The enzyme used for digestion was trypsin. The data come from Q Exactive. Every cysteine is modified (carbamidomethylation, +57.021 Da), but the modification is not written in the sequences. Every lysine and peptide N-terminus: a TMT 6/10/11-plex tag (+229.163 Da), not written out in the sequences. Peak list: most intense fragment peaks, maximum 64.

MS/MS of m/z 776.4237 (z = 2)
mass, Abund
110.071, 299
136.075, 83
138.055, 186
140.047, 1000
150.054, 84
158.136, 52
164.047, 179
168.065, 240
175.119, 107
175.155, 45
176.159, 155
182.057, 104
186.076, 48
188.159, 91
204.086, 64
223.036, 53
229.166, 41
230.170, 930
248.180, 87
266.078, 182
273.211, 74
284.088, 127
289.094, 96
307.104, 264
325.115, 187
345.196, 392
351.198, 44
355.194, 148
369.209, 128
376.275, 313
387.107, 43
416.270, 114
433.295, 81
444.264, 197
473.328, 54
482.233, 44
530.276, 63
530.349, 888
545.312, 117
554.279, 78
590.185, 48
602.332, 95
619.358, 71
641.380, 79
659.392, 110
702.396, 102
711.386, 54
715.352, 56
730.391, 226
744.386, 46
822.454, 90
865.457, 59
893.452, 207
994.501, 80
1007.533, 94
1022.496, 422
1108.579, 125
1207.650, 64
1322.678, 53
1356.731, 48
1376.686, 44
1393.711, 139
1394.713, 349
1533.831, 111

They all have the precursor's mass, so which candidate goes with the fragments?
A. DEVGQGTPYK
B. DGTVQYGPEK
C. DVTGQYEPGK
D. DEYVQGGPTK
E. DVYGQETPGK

DVTGQYEPGK, candidate C. Compare the matched b and y ions: 3 for A, 8 for B, 15 for C, 3 for D and 8 for E.

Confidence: 0.99
Marked peaks:
mz,ion
136.075,imm Y
230.170,intact tag
345.196,b1
376.275,y1
416.270,a2
433.295,y2
444.264,b2
530.349,y3
545.312,b3
602.332,b4
641.380,y4-H2O
659.392,y4
702.396,a5
730.391,b5
822.454,y5
865.457,a6
893.452,b6
994.501,a7
1007.533,y7
1022.496,b7
1108.579,y8
1207.650,y9